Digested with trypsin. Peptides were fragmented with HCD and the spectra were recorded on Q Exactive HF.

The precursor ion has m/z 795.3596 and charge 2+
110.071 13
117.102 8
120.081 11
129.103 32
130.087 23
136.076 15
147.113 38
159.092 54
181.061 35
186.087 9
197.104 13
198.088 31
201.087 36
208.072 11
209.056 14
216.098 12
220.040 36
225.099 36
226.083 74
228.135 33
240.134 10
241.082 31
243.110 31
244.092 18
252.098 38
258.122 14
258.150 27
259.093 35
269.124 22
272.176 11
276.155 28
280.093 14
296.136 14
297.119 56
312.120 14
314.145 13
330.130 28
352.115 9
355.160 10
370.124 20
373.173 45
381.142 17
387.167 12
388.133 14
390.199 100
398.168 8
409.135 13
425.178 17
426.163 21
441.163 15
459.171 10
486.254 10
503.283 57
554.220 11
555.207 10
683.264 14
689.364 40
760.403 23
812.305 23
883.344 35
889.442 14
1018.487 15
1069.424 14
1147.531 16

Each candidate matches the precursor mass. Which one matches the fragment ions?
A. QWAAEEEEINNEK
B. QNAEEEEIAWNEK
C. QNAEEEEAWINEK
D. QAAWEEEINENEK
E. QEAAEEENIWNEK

The peptide is QNAEEEEAWINEK (C). Matches among the b and y ions: 3 for A, 9 for B, 11 for C, 3 for D and 4 for E.

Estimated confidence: 0.99
What each peak is: 129.103 -> y(1)-H2O, 130.087 -> y(1)-NH3, 147.113 -> y(1), 159.092 -> immonium W, 186.087 -> internal NA, 201.087 -> internal AE, 216.098 -> internal NE-CO, 225.099 -> b(2)-H2O, 226.083 -> b(2)-NH3, 228.135 -> internal IN, 241.082 -> internal EE-H2O, 243.110 -> b(2), 244.092 -> internal NE, 258.122 -> internal AW, 258.150 -> y(2)-H2O, 259.093 -> internal EE, 276.155 -> y(2), 296.136 -> b(3)-H2O, 297.119 -> b(3)-NH3, 312.120 -> internal AEE-H2O, 314.145 -> b(3), 330.130 -> internal AEE, 370.124 -> internal EEE-H2O, 373.173 -> y(3)-NH3, 387.167 -> internal EAW, 388.133 -> internal EEE, 390.199 -> y(3), 425.178 -> b(4)-H2O, 426.163 -> b(4)-NH3, 459.171 -> internal AEEE, 486.254 -> y(4)-NH3, 503.283 -> y(4), 554.220 -> b(5)-H2O, 555.207 -> b(5)-NH3, 683.264 -> b(6)-H2O, 689.364 -> y(5), 760.403 -> y(6), 812.305 -> b(7)-H2O, 883.344 -> b(8)-H2O, 889.442 -> y(7), 1018.487 -> y(8), 1069.424 -> b(9)-H2O, 1147.531 -> y(9)